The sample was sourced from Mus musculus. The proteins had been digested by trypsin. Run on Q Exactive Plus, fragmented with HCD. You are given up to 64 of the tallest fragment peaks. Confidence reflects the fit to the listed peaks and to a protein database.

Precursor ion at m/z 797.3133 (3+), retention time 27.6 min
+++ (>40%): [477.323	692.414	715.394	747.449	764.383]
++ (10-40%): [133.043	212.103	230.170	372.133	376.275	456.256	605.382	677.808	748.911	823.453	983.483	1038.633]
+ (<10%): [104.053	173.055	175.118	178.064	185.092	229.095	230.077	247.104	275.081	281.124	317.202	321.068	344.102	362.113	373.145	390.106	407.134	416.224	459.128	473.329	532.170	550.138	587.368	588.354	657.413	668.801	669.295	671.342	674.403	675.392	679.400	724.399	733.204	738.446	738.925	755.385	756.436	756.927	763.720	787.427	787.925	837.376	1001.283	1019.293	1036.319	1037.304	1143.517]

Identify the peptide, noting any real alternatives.
DGGC[Carbamidomethyl]C[Carbamidomethyl]GGSGNNPNC[Carbamidomethyl]C[Carbamidomethyl]MSQTK[TMT6plex]
Assignment confidence: 99%

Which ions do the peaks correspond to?
- y4, 692.41
- y2, 477.32
- y1, 376.28
- y3, 605.38
- imm. C(cam), 133.04
- whole tag, 230.17
- y5, 823.45
- y9(2+), 677.81
- internal-PNC[Carbamidomethyl], 372.13
- y6, 983.48
- b4, 390.11
- y7, 1143.52
- y3-NH3, 588.35
- b11, 1036.32
- b11-NH3, 1019.29
- y4-H2O, 674.40
- internal-GGC[Carbamidomethyl], 275.08
- y4-NH3, 675.39
- a4, 362.11
- b3, 230.08
- imm. M, 104.05
- b5, 550.14
- y9-NH3(2+), 669.30
- y3-H2O, 587.37
- y9-H2O(2+), 668.80
- internal-SGNN, 373.15
- b8-H2O, 733.20
- b2, 173.06